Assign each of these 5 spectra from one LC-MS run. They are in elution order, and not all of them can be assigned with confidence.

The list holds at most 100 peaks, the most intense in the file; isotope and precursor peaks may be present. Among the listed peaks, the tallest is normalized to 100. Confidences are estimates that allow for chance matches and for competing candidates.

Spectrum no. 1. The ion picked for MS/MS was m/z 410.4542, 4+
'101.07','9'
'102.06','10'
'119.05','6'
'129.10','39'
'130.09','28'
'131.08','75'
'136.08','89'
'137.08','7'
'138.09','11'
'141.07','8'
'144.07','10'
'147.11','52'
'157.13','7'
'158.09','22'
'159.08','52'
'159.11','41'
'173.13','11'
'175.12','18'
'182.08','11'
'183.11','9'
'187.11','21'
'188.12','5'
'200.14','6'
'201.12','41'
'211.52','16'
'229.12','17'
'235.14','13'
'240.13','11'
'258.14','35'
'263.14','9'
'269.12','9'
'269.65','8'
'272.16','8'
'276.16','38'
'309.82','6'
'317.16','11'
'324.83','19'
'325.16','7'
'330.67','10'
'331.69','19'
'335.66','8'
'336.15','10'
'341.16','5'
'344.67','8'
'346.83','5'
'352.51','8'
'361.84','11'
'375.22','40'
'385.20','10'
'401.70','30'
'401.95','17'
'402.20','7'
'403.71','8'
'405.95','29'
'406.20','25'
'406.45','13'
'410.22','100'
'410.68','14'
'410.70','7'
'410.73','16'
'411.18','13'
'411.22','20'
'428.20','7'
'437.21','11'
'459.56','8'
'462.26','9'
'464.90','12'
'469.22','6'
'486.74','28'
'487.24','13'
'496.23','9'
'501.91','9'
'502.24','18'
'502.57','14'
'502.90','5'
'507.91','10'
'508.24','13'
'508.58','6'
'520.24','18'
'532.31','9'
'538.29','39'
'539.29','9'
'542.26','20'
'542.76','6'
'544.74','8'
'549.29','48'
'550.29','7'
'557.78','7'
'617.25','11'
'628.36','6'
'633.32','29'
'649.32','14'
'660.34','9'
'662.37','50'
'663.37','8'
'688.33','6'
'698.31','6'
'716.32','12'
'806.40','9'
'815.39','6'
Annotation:
101.07 → imm Q
102.06 → imm E
129.10 → y1-H2O
130.09 → y1-NH3
136.08 → imm Y
137.08 → imm Y 13C
147.11 → y1
188.12 → y3++
201.12 → a2
229.12 → b2
258.14 → y2-H2O
269.65 → y4++
276.16 → y2
375.22 → y3
403.71 → y7-H2O++
405.95 → precursor-H2O++++
406.20 → precursor-NH3++++
406.45 → precursor-NH3++++ 13C
520.24 → QYVE internal
538.29 → y4
539.29 → y4 13C
542.26 → b10-H2O++
542.76 → b10-H2O++ 13C
649.32 → y5-NH3
688.33 → a6
698.31 → b6-H2O
716.32 → b6
806.40 → y7-H2O
815.39 → b7
Putative peptide: VEDRDTVGTQYVEK
Chance of being right: 99%

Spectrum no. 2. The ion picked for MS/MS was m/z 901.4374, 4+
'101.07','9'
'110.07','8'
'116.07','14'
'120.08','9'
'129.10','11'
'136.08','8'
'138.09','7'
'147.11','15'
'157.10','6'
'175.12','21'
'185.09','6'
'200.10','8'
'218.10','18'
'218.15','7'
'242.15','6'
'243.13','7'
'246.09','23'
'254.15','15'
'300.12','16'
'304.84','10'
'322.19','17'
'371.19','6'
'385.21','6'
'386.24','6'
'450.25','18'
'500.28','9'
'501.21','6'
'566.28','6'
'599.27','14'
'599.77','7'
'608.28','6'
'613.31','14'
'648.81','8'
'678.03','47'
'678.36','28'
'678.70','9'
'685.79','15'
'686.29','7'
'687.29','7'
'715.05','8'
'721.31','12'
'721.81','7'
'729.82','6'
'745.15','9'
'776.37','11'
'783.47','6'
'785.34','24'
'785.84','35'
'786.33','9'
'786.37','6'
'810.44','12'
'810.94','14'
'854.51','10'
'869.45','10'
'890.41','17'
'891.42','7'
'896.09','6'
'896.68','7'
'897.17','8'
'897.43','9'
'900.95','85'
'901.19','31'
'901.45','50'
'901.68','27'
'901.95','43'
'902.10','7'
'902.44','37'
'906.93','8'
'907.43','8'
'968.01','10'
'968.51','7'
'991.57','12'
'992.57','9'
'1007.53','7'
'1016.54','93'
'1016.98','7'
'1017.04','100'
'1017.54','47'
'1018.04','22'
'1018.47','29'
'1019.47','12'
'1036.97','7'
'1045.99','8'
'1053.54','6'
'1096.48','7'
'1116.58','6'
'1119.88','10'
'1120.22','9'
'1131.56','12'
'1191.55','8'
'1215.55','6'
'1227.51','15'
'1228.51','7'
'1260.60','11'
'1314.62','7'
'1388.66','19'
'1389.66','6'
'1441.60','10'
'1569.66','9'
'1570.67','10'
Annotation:
101.07 → imm Q
110.07 → imm H
129.10 → y1-H2O
147.11 → y1
218.10 → a2
218.15 → y2
242.15 → AGL internal
246.09 → b2
300.12 → PSD internal
322.19 → IHA internal
386.24 → y4
500.28 → y6
678.03 → y21+++
678.36 → y21+++ 13C
678.70 → y21+++ 13C2
783.47 → y9
810.44 → y17++
810.94 → y17++ 13C
854.51 → y10
968.01 → y20++
968.51 → y20++ 13C
991.57 → y11
992.57 → y11 13C
1007.53 → y21-H2O++
1016.54 → y21++
1017.04 → y21++ 13C
1017.54 → y21++ 13C2
1018.04 → y21++ 13C3
1096.48 → b9
1119.88 → y32+++
1120.22 → y32+++ 13C
Putative peptide: AC[+71.0371]LENVHEEM[+15.9949]EAQPSDISAEDLIHAGLIGGPAAK
Chance of being right: 90%

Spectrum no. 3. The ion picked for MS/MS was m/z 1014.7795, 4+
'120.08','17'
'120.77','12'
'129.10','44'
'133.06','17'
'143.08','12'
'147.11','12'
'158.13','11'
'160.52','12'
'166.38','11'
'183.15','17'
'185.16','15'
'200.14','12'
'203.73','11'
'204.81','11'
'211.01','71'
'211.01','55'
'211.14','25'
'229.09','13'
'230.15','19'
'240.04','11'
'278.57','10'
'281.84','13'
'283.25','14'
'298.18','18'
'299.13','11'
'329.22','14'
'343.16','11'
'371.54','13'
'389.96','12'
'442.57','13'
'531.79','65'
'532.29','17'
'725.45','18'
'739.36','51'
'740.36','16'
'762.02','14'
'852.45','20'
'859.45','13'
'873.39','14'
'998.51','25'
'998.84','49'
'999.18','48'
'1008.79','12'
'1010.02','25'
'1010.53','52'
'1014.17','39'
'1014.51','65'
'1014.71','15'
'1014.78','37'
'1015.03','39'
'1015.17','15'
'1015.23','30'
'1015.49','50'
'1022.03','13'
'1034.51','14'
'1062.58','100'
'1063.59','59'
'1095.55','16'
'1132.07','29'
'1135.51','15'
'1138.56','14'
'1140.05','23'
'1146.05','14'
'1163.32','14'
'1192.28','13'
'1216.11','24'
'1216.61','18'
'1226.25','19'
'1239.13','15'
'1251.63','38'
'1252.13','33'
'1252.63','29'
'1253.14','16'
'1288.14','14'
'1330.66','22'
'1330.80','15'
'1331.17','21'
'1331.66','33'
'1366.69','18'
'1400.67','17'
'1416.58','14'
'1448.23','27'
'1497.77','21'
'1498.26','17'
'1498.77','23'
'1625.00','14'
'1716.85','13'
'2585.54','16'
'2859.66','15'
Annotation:
120.08 → imm F
129.10 → y1-H2O
147.11 → y1
298.18 → PTV internal
329.22 → b3
531.79 → y10++
532.29 → y10++ 13C
725.45 → b7
739.36 → y7
740.36 → y7 13C
852.45 → y8
998.51 → b20-H2O++
1010.53 → precursor-NH3++++
1014.78 → precursor++++
1015.03 → precursor++++ 13C
1022.03 → y20++
1062.58 → y10
1063.59 → y10 13C
1095.55 → y21++
1366.69 → y27++
1448.23 → b29++
1497.77 → b30++
1498.26 → b30++ 13C
1498.77 → b30++ 13C2
1716.85 → y16
Putative peptide: VTKPTVVLVNDGTASAAEIM(ox)AAALHESSDVPLIGETTFGK
Chance of being right: 85%
Also possible: VTKPTVVLVNDGTASAAEIM(ox)AAALHESSNVPLIGETTFGK isolated at M+1 - 5%
Another sequence also explains some of the peaks.

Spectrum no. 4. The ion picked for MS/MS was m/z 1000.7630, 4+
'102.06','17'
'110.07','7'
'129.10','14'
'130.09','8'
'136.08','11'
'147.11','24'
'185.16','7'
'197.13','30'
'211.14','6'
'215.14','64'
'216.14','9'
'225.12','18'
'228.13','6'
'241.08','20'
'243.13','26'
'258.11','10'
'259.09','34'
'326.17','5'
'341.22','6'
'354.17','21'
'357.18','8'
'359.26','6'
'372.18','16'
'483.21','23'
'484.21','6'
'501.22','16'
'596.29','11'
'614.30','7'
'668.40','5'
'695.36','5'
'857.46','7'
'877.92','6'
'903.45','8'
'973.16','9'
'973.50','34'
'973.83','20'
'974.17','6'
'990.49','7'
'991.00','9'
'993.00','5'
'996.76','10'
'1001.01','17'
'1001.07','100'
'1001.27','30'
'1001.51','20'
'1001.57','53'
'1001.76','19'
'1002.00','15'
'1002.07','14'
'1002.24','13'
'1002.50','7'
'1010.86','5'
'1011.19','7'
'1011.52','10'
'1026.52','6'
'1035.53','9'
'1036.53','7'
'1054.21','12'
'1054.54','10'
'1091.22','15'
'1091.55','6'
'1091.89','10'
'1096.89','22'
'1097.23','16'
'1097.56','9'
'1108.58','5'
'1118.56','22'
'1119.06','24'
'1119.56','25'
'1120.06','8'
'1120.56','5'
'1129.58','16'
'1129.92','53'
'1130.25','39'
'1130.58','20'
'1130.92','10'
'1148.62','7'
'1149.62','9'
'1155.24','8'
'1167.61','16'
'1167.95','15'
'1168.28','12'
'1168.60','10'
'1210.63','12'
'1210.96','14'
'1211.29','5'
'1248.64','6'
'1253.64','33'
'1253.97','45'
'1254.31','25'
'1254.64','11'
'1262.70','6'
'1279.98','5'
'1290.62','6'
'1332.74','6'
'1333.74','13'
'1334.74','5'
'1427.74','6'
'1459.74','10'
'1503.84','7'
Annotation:
102.06 → a1
110.07 → imm H
129.10 → y1-H2O
130.09 → y1-NH3
136.08 → imm Y
147.11 → y1
215.14 → a2
216.14 → a2 13C
225.12 → b2-H2O
243.13 → b2
341.22 → IVQ internal
354.17 → b3-H2O
357.18 → VQE internal
359.26 → y3
372.18 → b3
483.21 → b4-H2O
484.21 → b4-H2O 13C
501.22 → b4
596.29 → b5-H2O
614.30 → b5
695.36 → b6-H2O
973.16 → y25+++
990.49 → y16++
991.00 → y16++ 13C
1010.86 → y26+++
1011.19 → y26+++ 13C
1011.52 → y26+++ 13C2
1118.56 → y19++
1119.06 → y19++ 13C
1119.56 → y19++ 13C2
1120.06 → y19++ 13C3
1129.58 → y29+++
1129.92 → y29+++ 13C
1130.25 → y29+++ 13C2
1130.58 → y29+++ 13C3
1253.64 → y10-CH4SO
1254.64 → y10-CH4SO 13C
Putative peptide: EIEEIVQELPLKDEVGQALLGHQNDYYQM(ox)LELVK
Chance of being right: 99%

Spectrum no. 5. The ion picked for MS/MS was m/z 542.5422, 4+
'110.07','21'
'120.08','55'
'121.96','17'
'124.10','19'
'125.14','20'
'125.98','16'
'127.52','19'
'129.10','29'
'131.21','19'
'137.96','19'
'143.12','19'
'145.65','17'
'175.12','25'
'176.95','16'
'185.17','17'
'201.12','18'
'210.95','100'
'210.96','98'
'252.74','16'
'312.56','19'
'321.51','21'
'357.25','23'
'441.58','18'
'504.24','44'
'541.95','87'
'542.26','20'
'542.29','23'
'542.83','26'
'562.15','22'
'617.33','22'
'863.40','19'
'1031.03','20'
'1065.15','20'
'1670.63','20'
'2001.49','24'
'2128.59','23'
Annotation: -
Putative peptide: unassigned

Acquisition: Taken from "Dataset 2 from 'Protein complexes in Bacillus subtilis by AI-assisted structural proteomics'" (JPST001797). Sample origin: Bacillus subtilis subsp. subtilis str. 168. Conditions of this sample: strain: 168; material: cell debris (insoluble fraction); treatment: in-cell crosslinking with DSSO; fraction: SCX 6. The protease used was trypsin. The data come from Q Exactive HF.